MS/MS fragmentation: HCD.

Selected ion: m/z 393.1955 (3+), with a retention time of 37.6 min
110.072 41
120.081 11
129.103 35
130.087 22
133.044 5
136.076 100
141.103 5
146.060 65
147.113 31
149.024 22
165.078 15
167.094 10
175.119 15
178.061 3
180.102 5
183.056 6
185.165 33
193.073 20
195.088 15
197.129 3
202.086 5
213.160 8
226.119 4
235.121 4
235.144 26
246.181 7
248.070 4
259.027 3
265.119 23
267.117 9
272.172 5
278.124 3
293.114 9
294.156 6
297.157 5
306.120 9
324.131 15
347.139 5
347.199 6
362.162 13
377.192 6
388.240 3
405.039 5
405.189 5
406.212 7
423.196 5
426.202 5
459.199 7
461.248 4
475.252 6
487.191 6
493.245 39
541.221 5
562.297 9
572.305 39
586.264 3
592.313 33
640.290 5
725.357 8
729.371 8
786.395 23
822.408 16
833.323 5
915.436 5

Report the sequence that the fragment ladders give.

The precursor at m/z 393.1955, charge 3+, has a neutral mass of 1176.565 Da.

Starting from water plus a proton (19.018), the y series reads from the C-terminus:
y1 147.113: +128.095 = K
y2 246.181: +99.068 = V
y3 406.212: +160.031 = C(+57.02)
y4 493.245: +87.033 = S
y5 592.313: +99.068 = V
y6 729.371: +137.058 = H
y7 786.395: +57.024 = G
y8 915.436: +129.041 = E
Taking the last y ion from MH+ leaves 262.14 = tentatively V + Y, order unknown

Combined: (262.14 Da)EGHVSC(+57.02)VK. These steps give only the mass of each gap.

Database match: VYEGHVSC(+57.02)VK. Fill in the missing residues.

VY weighs 262.132, for the gap of 262.14.
Peptide mass: 1176.560 Da (calculated).

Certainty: confident
Peak annotations: 147.113 is y1, 246.181 is y2, 406.212 is y3, 493.245 is y4, 592.313 is y5, 729.371 is y6, 786.395 is y7, 915.436 is y8, 586.264 is b5, 129.103 is y1-H2O, 130.087 is y1-NH3, 235.144 is a2, 294.156 is GHV internal, 306.120 is EGH-H2O internal, 324.131 is EGH internal, 347.139 is VSC(+57.02) internal, 423.196 is EGHV internal, 487.191 is YEGH internal, 110.072 is imm H, 133.044 is imm C(cam), 136.076 is imm Y